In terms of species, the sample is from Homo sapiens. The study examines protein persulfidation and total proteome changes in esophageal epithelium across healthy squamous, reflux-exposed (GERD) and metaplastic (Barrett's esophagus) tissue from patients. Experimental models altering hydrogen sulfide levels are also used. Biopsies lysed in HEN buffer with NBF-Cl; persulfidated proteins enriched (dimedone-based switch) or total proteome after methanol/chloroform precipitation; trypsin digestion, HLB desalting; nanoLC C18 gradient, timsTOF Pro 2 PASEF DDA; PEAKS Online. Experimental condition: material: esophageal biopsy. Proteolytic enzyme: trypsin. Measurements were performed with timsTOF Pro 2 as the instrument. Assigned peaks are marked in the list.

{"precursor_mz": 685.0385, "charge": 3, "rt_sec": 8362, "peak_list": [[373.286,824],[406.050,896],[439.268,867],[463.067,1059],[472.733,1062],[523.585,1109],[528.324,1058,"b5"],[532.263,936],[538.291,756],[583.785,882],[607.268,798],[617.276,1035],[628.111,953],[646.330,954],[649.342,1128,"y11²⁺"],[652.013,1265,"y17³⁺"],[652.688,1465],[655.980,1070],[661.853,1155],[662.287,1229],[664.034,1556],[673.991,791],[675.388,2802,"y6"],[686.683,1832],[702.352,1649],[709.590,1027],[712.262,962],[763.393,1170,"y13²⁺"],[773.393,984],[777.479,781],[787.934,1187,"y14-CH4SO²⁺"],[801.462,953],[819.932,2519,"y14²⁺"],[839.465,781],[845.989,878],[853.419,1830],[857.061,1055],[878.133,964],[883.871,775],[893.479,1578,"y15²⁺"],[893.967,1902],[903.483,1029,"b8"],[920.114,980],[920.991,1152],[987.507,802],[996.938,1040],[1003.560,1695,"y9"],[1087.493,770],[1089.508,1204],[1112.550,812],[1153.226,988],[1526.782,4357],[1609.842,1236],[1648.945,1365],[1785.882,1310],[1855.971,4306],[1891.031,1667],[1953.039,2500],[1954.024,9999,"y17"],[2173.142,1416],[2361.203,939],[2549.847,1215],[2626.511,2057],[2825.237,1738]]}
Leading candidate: VPAFLDLFM[+15.9949]QSLFKPGAR
Assignment confidence: 90%
Other possibilities: none found
Modified residues: oxidation on M9; Formula: C97H149N23O24S; Monoisotopic mass: 2052.0867 Da; Mass error: +3.4 ppm; Explained intensity: 27%; Cleavages seen: 8 of 17; Organism: Homo sapiens; Measured neutral mass: 2052.094 Da